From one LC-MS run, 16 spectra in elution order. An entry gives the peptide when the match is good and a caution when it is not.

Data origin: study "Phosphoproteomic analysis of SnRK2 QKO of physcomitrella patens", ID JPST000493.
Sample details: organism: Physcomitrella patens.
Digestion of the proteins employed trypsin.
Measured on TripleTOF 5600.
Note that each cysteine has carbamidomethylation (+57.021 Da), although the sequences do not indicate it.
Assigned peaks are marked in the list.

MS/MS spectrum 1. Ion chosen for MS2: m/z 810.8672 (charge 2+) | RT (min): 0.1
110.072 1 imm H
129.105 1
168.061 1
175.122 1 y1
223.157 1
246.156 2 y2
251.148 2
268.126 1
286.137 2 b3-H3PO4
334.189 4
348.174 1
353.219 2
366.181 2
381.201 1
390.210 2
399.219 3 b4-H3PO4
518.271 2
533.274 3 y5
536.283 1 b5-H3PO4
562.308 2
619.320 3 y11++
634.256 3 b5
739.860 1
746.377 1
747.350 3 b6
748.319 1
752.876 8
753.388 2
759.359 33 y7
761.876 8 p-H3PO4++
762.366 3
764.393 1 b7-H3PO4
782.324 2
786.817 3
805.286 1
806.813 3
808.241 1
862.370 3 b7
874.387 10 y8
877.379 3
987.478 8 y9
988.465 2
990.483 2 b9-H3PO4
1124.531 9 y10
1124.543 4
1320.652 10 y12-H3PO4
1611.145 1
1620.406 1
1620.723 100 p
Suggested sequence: TTT[Phospho]IHIDPETGEAR
Conf.: 55%
Alternatives: T[Phospho]TTIHIDPETGEAR (prob. 30%); TT[Phospho]TIHIDPETGEAR (prob. 15%)
The site of the modification is ambiguous.

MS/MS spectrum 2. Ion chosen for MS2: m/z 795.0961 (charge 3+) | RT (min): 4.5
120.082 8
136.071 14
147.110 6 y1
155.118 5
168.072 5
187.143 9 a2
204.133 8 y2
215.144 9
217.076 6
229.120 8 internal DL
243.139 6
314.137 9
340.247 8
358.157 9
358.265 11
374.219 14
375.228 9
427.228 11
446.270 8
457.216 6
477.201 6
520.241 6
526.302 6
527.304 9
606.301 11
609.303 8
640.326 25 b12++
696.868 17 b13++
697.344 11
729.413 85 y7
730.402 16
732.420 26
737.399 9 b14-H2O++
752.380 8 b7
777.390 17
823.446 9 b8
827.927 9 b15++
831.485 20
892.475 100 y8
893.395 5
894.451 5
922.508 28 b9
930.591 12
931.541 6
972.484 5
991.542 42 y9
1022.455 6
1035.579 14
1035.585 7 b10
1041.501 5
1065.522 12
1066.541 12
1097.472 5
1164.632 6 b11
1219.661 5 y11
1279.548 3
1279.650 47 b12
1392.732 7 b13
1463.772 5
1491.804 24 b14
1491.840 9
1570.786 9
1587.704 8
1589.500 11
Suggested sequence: TLTAVHEAVLEDLVYPSEIVGK
Conf.: 99%
Mods: none
Error: -0.7 ppm
Bonds covered: 11 of 21

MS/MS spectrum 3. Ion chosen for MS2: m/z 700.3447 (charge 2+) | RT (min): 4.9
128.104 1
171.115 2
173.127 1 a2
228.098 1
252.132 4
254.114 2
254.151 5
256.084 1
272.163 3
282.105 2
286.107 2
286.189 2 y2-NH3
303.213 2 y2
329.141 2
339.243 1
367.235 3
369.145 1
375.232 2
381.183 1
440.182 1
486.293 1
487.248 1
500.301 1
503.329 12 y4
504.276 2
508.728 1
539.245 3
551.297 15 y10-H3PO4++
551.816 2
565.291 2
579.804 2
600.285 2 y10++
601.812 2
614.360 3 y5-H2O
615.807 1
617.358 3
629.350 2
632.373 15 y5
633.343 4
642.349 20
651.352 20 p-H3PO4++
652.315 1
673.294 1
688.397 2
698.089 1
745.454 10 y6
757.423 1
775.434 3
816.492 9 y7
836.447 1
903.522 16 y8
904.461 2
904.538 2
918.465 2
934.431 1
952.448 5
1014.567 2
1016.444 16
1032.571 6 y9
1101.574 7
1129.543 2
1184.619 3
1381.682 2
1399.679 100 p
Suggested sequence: VTS[Phospho]ESALESLRK
Conf.: 99%
Mods: phosphorylation on S3
Error: -0.5 ppm
Bonds covered: 8 of 11

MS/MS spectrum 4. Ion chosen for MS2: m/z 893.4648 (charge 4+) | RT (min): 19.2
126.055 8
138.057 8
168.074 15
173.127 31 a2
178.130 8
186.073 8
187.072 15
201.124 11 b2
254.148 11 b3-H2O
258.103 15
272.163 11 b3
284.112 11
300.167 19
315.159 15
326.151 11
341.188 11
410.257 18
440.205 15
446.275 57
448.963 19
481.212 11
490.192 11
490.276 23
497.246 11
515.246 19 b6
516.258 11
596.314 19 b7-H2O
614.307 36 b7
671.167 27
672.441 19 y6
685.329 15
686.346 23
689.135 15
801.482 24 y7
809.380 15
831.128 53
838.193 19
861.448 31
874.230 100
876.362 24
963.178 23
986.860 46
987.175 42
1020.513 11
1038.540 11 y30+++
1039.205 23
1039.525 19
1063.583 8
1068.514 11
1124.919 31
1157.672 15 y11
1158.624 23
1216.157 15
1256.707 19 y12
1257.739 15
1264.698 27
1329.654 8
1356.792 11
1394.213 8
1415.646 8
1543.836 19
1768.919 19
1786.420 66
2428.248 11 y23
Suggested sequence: SLADAGVATEEVNYINAHATSTVVGDLAEVNAIKK
Conf.: 90%
Mods: none
Error: +2.5 ppm
Bonds covered: 10 of 34

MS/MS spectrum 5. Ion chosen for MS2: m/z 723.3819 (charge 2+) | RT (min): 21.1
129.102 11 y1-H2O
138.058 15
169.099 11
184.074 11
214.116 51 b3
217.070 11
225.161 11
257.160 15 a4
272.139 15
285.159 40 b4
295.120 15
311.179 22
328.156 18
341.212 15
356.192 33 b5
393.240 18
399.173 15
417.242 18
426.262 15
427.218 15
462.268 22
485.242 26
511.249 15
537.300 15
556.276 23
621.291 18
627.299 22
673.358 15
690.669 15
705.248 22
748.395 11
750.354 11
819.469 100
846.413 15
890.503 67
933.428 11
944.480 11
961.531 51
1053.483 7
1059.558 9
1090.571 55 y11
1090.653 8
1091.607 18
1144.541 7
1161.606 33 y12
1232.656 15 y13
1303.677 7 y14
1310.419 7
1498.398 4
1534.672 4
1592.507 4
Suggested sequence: AAAAAAASEALADSKK
Conf.: 90%
Mods: none
Error: -2.0 ppm
Bonds covered: 4 of 15

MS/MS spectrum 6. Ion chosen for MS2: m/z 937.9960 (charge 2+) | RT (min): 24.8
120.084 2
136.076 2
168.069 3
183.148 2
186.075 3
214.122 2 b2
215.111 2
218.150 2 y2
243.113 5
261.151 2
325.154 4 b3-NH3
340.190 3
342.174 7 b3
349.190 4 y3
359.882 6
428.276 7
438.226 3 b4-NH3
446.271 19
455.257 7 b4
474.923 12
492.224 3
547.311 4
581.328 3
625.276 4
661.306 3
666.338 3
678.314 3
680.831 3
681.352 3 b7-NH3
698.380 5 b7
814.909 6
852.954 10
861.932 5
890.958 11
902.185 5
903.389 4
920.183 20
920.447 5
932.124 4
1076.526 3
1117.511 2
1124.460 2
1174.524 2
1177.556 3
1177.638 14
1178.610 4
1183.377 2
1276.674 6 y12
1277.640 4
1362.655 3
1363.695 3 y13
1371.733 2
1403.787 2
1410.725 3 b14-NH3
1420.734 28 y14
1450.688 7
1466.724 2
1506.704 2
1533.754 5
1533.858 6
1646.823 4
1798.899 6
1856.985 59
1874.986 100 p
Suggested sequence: VNQIGSVTESIEAVVMAK
Conf.: 90%
Mods: none
Error: -2.4 ppm
Bonds covered: 8 of 17

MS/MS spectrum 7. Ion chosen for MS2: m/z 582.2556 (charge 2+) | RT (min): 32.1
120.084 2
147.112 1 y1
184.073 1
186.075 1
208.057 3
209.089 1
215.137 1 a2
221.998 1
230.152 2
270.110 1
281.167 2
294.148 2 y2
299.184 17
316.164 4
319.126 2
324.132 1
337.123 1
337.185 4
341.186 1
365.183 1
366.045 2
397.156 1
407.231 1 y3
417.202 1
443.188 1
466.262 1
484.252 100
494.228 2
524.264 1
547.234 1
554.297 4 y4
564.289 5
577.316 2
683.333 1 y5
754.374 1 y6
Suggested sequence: ELS[Phospho]AEFIM[Oxidation]K
Conf.: 90%
Mods: phosphorylation on S3 and oxidation on M8
Error: -1.3 ppm
Bonds covered: 6 of 8

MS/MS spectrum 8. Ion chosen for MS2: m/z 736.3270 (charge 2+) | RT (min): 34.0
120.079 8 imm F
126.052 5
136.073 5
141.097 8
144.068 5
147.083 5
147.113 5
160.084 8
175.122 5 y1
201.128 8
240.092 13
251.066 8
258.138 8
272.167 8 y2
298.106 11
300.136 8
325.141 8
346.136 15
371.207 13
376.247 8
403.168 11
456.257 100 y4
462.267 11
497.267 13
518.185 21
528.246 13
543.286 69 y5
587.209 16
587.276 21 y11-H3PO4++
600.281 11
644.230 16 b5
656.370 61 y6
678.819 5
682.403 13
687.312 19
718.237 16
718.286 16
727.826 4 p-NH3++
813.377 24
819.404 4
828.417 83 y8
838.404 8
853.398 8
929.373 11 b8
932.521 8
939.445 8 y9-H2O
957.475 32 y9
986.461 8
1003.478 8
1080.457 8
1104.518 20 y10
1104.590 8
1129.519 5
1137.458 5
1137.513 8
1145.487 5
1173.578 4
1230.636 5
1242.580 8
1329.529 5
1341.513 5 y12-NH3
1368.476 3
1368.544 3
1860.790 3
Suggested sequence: LSS[Phospho]FEGDLSPSPR
Conf.: 75%
Alternatives: LS[Phospho]SFEGDLSPSPR (prob. 25%)
The site of the modification is ambiguous.

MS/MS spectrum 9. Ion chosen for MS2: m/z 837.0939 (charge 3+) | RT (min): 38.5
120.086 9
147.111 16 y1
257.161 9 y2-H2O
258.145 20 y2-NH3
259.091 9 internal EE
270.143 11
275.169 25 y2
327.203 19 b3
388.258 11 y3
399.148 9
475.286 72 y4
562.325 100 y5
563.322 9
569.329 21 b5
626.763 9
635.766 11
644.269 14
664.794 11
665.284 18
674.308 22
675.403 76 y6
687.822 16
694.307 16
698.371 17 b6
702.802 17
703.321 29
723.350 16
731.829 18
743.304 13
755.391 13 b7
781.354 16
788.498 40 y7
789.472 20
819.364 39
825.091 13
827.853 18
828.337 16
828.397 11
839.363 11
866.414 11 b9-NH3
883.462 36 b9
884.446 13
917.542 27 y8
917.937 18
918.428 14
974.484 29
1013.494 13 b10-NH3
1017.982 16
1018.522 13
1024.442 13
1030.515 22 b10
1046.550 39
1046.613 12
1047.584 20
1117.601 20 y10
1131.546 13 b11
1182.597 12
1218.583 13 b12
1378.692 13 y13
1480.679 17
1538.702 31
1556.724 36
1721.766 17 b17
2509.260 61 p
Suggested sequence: VLNLEEGGAFTSSSAEEILSSLQK
Conf.: 99%
Mods: none
Error: +0.1 ppm
Bonds covered: 17 of 23

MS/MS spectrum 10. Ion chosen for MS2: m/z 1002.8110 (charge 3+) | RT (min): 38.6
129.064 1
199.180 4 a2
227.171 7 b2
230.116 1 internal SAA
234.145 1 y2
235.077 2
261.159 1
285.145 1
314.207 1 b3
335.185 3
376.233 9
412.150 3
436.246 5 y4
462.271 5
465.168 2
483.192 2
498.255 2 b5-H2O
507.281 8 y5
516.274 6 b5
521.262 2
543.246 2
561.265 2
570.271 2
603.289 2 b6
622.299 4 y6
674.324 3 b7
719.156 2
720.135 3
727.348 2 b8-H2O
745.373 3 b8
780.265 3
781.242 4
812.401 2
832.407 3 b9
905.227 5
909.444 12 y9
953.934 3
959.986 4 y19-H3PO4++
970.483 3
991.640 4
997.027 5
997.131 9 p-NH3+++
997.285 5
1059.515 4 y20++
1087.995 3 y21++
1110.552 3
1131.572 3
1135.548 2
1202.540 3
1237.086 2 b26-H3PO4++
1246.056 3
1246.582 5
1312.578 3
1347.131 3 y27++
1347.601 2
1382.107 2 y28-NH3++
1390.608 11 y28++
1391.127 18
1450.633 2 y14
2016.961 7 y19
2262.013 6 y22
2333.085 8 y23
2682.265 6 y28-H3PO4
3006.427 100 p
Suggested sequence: IISSDSAASGTPVRVDSSSS[Phospho]ISSLDATTSK
Conf.: 25%
Alternatives: IISSDSAASGTPVRVDSSS[Phospho]SISSLDATTSK (prob. 25%); IISSDSAASGTPVRVDSS[Phospho]SSISSLDATTSK (prob. 20%); IISSDSAASGTPVRVDS[Phospho]SSSISSLDATTSK (prob. 15%)
The site of the modification is ambiguous.

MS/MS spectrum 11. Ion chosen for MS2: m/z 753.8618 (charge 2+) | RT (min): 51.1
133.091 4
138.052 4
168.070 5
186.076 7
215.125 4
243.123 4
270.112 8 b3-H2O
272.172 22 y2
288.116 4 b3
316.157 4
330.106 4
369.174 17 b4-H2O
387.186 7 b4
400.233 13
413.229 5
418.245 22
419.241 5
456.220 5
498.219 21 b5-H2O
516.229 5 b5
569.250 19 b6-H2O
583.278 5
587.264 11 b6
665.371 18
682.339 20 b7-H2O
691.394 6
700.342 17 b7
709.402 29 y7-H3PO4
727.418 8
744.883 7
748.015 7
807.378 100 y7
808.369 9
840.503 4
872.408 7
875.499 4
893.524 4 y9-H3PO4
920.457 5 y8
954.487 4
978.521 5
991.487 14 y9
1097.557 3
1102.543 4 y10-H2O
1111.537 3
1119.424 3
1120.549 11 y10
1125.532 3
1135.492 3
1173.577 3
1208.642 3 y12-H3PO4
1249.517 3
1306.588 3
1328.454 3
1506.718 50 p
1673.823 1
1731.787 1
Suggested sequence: EASVEAIPGLTS[Phospho]PR
Conf.: 90%
Alternatives: EASVEAIPGLT[Phospho]SPR (prob. 5%)
The site of the modification is ambiguous.
Mods: phosphorylation on S12
Error: -2.4 ppm
Bonds covered: 6 of 13

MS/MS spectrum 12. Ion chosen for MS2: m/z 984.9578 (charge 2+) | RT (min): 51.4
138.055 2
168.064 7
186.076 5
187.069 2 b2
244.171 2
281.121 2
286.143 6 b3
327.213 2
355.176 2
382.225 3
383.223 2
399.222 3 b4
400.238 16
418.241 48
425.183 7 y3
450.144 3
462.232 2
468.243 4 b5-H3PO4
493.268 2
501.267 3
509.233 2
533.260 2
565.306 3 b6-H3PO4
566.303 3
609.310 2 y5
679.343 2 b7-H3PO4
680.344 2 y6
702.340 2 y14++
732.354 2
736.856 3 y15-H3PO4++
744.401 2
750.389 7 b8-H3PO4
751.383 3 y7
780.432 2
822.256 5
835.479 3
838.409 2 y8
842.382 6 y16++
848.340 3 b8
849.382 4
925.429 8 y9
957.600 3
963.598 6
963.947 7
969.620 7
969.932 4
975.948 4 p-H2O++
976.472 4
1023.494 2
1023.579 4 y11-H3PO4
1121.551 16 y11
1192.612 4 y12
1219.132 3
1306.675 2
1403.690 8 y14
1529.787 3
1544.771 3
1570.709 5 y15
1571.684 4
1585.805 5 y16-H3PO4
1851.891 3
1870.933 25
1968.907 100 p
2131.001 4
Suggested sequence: DAVIS[Phospho]PNAPVSSAAALT[Phospho]PK
Conf.: 99%
Mods: phosphorylation on S5 and phosphorylation on T17
Error: +0.2 ppm
Bonds covered: 12 of 18

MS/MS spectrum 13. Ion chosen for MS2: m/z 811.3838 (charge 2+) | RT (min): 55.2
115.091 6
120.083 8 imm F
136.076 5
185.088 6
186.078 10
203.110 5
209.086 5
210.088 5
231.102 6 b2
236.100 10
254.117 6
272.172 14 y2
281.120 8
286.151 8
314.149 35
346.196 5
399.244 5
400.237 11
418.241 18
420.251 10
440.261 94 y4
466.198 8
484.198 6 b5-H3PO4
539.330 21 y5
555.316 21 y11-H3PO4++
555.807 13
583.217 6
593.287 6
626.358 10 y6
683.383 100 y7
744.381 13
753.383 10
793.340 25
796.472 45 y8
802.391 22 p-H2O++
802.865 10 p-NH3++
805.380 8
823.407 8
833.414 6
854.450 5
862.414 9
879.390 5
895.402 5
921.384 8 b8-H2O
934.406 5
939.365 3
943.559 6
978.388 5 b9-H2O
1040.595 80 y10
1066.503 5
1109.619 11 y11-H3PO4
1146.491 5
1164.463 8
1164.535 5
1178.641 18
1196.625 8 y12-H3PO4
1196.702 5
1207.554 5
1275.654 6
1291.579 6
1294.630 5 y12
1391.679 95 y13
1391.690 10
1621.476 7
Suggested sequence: ETPSS[Phospho]PFLGSVPAPR
Conf.: 98%
Mods: phosphorylation on S5
Error: -1.1 ppm
Bonds covered: 9 of 14

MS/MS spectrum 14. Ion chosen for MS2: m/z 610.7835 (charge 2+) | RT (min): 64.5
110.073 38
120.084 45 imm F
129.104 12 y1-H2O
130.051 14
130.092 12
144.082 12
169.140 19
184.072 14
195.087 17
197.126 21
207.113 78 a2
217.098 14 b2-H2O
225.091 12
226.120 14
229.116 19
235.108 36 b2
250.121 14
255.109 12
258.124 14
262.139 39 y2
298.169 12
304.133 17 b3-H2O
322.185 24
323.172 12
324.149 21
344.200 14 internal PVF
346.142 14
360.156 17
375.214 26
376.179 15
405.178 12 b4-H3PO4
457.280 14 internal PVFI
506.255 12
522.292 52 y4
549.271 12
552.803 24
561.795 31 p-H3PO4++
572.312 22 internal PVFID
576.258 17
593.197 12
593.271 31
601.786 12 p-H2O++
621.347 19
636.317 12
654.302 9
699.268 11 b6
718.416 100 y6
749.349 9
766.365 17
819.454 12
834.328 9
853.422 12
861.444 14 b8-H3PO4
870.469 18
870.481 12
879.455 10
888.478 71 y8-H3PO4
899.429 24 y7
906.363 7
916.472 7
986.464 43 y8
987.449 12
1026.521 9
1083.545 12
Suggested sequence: SFST[Phospho]PVFIDK
Conf.: 60%
Alternatives: SFS[Phospho]TPVFIDK (prob. 35%)
The site of the modification is ambiguous.

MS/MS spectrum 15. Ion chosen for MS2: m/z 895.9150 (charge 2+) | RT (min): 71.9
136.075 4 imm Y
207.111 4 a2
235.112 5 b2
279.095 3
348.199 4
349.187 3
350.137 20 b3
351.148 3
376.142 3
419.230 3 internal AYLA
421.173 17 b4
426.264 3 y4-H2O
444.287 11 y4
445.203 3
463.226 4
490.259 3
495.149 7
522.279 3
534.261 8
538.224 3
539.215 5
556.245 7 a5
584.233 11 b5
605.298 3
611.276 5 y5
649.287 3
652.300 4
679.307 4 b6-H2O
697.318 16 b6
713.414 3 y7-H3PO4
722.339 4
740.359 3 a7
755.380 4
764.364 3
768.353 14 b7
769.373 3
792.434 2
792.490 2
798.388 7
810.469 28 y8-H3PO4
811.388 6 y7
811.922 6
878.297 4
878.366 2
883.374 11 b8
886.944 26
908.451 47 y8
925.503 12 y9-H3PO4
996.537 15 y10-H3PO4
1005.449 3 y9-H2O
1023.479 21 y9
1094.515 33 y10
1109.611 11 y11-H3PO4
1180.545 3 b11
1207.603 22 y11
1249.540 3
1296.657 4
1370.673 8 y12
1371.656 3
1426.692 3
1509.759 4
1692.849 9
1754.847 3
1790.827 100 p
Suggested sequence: AYDAYLADPSLS[Phospho]PSLK
Conf.: 95%
Mods: phosphorylation on S12
Error: -1.2 ppm
Bonds covered: 10 of 15

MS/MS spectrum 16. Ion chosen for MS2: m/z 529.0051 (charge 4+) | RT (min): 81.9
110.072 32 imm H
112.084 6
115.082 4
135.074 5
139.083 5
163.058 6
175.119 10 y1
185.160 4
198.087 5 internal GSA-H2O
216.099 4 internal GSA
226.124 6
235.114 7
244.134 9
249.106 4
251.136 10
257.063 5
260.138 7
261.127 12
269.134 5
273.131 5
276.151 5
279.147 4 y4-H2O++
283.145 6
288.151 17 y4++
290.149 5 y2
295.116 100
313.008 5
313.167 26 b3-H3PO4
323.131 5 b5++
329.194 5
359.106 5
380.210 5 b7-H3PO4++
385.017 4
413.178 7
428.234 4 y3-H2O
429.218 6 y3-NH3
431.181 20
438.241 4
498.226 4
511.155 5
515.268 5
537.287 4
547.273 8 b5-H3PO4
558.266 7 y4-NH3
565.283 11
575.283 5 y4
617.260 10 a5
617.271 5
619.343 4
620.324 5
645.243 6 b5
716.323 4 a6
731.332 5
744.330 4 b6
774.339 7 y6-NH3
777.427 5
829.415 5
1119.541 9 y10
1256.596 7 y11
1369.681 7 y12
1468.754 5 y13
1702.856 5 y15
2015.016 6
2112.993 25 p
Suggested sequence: RSS[Phospho]PHVIHGSALTDERDR
Conf.: 70%
Alternatives: RS[Phospho]SPHVIHGSALTDERDR (prob. 20%)
The site of the modification is ambiguous.